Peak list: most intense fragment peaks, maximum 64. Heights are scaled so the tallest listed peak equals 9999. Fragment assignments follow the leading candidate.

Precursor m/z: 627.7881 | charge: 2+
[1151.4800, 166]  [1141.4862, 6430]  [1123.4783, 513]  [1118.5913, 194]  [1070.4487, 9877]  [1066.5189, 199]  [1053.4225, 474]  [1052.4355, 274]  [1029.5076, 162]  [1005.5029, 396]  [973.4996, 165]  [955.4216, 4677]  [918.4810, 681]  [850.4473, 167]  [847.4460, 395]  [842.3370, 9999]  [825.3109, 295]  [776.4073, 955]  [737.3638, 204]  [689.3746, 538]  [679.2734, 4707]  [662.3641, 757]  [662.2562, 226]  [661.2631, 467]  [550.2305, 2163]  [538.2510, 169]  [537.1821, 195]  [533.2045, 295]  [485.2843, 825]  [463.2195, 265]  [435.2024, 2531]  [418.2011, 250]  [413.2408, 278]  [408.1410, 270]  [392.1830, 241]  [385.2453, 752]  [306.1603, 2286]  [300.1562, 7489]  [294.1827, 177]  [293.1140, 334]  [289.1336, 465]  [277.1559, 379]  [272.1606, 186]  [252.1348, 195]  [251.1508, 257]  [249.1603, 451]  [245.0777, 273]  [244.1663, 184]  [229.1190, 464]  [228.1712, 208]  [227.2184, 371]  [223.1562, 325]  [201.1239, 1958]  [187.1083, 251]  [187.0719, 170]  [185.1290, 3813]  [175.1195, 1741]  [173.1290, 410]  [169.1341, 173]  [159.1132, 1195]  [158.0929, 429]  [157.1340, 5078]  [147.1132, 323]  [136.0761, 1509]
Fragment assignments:
136.0761: Y immonium
157.1340: a2
158.0929: y1-NH3
175.1195: y1
185.1290: b2
187.0719: int(AD)
201.1239: int(DL-CO)
229.1190: int(DL)
245.0777: int(ED)
249.1603: int(LY-CO)
272.1606: a3
277.1559: int(LY)
289.1336: y2-NH3
293.1140: int(YE)
300.1562: b3
306.1603: y2
385.2453: a4
392.1830: int(DLY)
408.1410: int(YED)
413.2408: b4
435.2024: y3
463.2195: int(ADLY)
533.2045: y4-NH3
537.1821: int(YEDE)
550.2305: y4
661.2631: y5-H2O
679.2734: y5
825.3109: y6-NH3
842.3370: y6
955.4216: y7
1052.4355: y8-H2O
1053.4225: y8-NH3
1070.4487: y8
1123.4783: y9-H2O
1141.4862: y9
Candidate: IADLYEDEMR [99%]
Calculated mass: 1253.5598 Da
Protein: Desmin b (desmb, Q05AI8)
Taxon: Danio rerio
Order taken from the database: none

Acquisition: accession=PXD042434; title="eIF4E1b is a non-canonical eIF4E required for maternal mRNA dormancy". The sample comes from Danio rerio. Proteolytic enzyme: trypsin. Fragmented using HCD.